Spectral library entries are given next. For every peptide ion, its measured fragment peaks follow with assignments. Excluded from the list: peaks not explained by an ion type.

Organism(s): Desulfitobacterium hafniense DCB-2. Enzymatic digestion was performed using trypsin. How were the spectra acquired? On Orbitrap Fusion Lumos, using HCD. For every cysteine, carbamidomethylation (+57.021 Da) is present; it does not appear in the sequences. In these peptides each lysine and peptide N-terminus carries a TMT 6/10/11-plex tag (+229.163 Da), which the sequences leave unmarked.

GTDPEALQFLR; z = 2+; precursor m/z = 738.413
1) pk 120.082 5 immonium F
2) pk 158.094 7 y1-NH3
3) pk 175.120 26 y1
4) pk 227.105 6 internal PE
5) pk 230.172 18 whole tag
6) pk 242.152 4 internal LQ
7) pk 271.179 4 y2-NH3
8) pk 298.142 11 internal PEA
9) pk 388.243 5 b2
10) pk 503.271 56 b3
11) pk 539.287 4 internal PEALQ
12) pk 729.367 16 b5
13) pk 747.457 13 y6
14) pk 800.405 21 b6
15) pk 913.490 10 b7
16) pk 956.529 4 y8-NH3
17) pk 973.554 100 y8
18) pk 1041.550 8 b8
Confidence in the match: very strong, 99%

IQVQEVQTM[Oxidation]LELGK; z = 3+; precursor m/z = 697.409
1) pk 101.072 8 immonium Q
2) pk 228.136 7 internal QV
3) pk 230.172 40 whole tag
4) pk 249.092 9 internal TM[Oxidation]
5) pk 258.110 8 internal QE
6) pk 343.257 13 b1
7) pk 376.279 28 y1
8) pk 433.301 77 y2
9) pk 471.317 42 b2
10) pk 542.391 7 a3
11) pk 546.386 57 y3
12) pk 570.386 34 b3
13) pk 657.419 11 y4-H2O
14) pk 675.429 42 y4
15) pk 788.514 27 y5
16) pk 799.494 13 a5
17) pk 827.489 100 b5
18) pk 871.551 9 y6-CH4SO
19) pk 898.562 6 a6
20) pk 926.557 45 b6
21) pk 972.600 9 y7-CH4SO
22) pk 1054.617 22 b7
Confidence in the match: very strong, 99%